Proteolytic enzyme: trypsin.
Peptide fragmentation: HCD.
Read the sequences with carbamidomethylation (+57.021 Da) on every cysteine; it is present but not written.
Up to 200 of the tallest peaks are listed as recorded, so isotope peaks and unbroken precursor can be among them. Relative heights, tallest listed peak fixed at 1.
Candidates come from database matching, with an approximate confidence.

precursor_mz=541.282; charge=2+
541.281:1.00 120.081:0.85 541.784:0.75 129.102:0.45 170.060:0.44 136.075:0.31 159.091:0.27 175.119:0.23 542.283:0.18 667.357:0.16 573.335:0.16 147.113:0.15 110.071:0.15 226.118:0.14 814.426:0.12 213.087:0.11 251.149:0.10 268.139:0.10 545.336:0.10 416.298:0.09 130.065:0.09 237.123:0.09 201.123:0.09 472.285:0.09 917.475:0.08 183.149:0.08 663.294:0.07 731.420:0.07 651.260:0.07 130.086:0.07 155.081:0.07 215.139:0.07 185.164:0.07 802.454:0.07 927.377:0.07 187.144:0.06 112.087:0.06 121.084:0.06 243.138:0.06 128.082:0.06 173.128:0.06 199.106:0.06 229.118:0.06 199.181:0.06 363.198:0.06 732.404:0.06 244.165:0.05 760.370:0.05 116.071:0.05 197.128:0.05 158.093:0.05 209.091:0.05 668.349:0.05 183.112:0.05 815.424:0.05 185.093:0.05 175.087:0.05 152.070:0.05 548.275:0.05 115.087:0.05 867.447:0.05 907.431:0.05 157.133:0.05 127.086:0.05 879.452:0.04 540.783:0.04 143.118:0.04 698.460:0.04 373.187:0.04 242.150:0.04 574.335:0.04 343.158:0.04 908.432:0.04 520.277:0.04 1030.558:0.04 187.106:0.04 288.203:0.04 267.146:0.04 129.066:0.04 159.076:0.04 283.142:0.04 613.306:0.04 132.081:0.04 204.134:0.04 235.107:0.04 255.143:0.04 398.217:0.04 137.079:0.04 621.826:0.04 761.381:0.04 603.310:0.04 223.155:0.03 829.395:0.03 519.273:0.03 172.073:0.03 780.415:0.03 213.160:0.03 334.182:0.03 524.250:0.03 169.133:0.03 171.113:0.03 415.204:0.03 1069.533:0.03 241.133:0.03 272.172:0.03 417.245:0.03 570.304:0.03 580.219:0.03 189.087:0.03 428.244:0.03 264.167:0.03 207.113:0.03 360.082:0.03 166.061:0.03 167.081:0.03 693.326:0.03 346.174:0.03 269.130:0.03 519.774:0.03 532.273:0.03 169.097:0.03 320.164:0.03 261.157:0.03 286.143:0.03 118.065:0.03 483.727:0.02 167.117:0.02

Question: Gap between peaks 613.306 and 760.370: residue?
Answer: The residue matching the gap of 147.064 is phenylalanine (F), residue mass 147.068.

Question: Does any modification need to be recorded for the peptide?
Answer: Yes, it is modified: cyclisation to pyroglutamate on the N-terminus.

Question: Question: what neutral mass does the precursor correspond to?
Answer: From (m/z − 1.00728) × 2 we get 1080.549 Da.

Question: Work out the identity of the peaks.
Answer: {"541.281": "precursor++", "120.081": "F immonium", "541.784": "precursor++ 13C", "175.119": "y1", "542.283": "precursor++ 13C2", "667.357": "y5", "814.426": "y6", "268.139": "b2", "112.087": "R-NH3 immonium", "121.084": "F immonium 13C", "760.370": "b6", "158.093": "y1-NH3", "815.424": "y6 13C", "907.431": "b7", "879.452": "a7", "908.432": "b7 13C", "613.306": "b5", "334.182": "y5++", "415.204": "b3", "570.304": "y4", "346.174": "int(FPT)", "532.273": "precursor-H2O++"}

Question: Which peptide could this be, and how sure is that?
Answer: [-17.0265]-QRFPTFFR
Probability: 99%